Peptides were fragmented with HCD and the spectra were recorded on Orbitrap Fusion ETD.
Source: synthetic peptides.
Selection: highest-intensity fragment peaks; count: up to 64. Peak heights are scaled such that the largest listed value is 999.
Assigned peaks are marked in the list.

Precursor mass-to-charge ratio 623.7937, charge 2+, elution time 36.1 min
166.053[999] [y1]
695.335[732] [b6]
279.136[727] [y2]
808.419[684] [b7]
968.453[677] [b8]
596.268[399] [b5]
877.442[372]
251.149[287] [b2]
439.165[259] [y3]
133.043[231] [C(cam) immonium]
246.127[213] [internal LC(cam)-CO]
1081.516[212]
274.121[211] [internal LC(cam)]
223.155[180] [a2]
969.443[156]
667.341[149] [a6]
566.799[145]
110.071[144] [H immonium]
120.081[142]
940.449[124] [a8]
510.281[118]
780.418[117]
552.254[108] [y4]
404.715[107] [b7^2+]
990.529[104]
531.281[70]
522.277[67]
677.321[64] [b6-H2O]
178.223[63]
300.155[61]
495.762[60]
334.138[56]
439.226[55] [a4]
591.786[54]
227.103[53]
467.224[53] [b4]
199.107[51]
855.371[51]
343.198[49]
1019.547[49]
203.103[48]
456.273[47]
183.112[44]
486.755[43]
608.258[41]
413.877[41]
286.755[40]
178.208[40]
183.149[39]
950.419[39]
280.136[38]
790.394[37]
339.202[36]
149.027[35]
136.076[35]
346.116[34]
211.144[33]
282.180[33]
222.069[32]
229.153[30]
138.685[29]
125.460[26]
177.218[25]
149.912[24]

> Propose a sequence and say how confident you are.
HISEEVLC(cam)IM(ox), very strong, 99%

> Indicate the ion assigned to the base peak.
m/z 166.053 is labelled y1, which refers to the last residue (M), charge 1+.

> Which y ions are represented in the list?
y1, y2, y3 and y4.